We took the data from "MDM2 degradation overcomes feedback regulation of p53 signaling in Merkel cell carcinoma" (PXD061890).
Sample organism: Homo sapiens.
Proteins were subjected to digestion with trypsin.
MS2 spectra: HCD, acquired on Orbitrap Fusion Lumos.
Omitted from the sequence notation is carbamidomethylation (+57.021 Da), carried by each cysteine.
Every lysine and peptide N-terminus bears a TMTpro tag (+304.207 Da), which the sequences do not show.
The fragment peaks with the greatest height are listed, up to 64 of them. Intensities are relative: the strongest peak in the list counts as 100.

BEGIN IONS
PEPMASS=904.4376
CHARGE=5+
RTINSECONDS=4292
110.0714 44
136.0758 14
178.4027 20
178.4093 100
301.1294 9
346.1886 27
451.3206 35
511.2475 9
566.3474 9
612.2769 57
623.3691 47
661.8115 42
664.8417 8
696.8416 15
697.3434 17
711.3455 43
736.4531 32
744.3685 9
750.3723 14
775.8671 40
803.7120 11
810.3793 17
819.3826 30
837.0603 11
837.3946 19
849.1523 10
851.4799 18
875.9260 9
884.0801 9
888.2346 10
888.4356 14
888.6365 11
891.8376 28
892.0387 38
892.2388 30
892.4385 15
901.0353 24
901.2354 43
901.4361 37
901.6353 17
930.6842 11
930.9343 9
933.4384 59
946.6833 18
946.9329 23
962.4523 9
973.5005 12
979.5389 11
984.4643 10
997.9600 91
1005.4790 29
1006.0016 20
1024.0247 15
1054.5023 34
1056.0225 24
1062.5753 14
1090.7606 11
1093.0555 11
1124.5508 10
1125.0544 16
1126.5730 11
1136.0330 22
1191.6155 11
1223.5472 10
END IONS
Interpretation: RDDSNESDVVESLDEIYHTGTFAQIHEM(ox)QDLGDK
How sure: firm
Chemical formula: C179[13C]14H299N47[15N]4O71S; Theoretical neutral mass: 4517.1426 Da; Share of listed intensity explained: 69%; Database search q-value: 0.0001; Species: Homo sapiens; Observed mass: 4517.152 Da
Marked peaks:
mz,ion
110.0714,immonium H
136.0758,immonium Y
301.1294,internal YH
346.1886,b3^2
451.3206,y1
511.2475,b6^2
566.3474,y2
612.2769,b8^2
623.3691,y3
661.8115,b9^2
664.8417,y9-CH4SO^2
696.8416,y9^2
697.3434,y9^2+i
711.3455,b10^2
736.4531,y4
775.8671,b11^2
810.3793,b12-H2O^2
819.3826,b12^2
837.0603,b19^3
837.3946,b19^3+i
851.4799,y5
875.9260,b13^2
892.4385,b5
901.0353,precursor-NH3^5
901.2354,precursor-NH3^5+i
901.4361,precursor-NH3^5+2i
901.6353,precursor-NH3^5+3i
933.4384,b14^2
962.4523,b23^3
979.5389,y6
997.9600,b15^2
1024.0247,y16-CH4SO^2
1054.5023,b16^2
1056.0225,y16^2
1062.5753,y7-CH4SO
1124.5508,y17^2
1125.0544,y17^2+i
1126.5730,y7
1136.0330,b17^2
1191.6155,y8-CH4SO
1223.5472,b8